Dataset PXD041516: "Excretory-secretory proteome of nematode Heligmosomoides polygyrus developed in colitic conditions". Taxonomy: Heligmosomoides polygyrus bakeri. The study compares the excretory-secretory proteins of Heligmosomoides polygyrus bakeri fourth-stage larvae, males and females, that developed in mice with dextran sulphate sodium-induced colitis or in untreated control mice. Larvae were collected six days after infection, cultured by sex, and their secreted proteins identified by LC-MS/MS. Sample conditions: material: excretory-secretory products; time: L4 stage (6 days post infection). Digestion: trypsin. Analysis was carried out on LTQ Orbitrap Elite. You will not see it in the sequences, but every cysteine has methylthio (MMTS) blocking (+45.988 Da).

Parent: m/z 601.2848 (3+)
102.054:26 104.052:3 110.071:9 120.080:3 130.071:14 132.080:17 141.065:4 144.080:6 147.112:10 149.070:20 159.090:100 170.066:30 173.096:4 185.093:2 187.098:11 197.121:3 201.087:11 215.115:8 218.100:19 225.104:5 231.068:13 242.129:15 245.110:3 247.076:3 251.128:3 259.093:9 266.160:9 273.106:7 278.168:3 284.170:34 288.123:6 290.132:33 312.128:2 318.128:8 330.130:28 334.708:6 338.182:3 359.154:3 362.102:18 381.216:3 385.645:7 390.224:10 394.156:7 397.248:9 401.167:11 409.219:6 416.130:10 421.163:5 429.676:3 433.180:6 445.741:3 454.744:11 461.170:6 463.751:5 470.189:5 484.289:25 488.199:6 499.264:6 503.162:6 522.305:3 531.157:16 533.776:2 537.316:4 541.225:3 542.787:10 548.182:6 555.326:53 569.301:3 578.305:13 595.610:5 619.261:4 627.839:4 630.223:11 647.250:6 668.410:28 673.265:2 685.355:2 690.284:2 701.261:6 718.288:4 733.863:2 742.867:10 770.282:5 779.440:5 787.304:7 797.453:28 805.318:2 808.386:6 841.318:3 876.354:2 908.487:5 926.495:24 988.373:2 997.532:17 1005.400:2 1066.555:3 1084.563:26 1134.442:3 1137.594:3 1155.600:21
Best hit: WMDDVASAEEIASLHK
ID confidence: 99%
Also possible: none close
PTMs: none; Calculated monoisotopic mass: 1800.8352 Da; Mass error: -1.5 ppm; Intensity explained: 68%; Backbone bonds with an ion: 14 of 15; Protein: F-BAR domain-containing protein (HPBE_LOCUS9834, A0A3P7ZEG5); Location: 338-353; Protein's organism: Heligmosomoides polygyrus; Residues whose order the peaks leave open: S13-L14
Ions assigned:
159.090: immonium W
555.326: y5
284.170: y2
290.132: a2
797.453: y7
668.410: y6
330.130: int(DDV)
1084.563: y10
102.054: immonium E
484.289: y4
926.495: y8
1155.600: y11
362.102: int(MDD)
997.532: y9
578.305: y11^2
201.087: int(AE)
401.167: int(DDVA)
454.744: y8-18^2
147.112: y1
542.787: y10^2
742.867: y14^2
390.224: y7-18^2
266.160: y2-18
110.071: immonium H
259.093: int(EE)
318.128: b2
787.304: b7-18
334.708: y6^2
548.182: b4
647.250: b5
808.386: y15^2
461.170: int(MDDV)
409.219: int(ASLH)
463.751: y8^2
908.487: y8-18
595.610: precursor-17^3
779.440: y7-18
627.839: y12^2
537.316: y5-18
718.288: b6
338.182: int(SLH)
359.154: int(ASAE)
1066.555: y10-18
247.076: int(MD)
104.052: immonium M
1137.594: y11-18
569.301: y11-18^2
1134.442: b10
278.168: y5^2
685.355: y13^2
533.776: y10-18^2
1005.400: b9
805.318: b7
876.354: b8
733.863: y14-18^2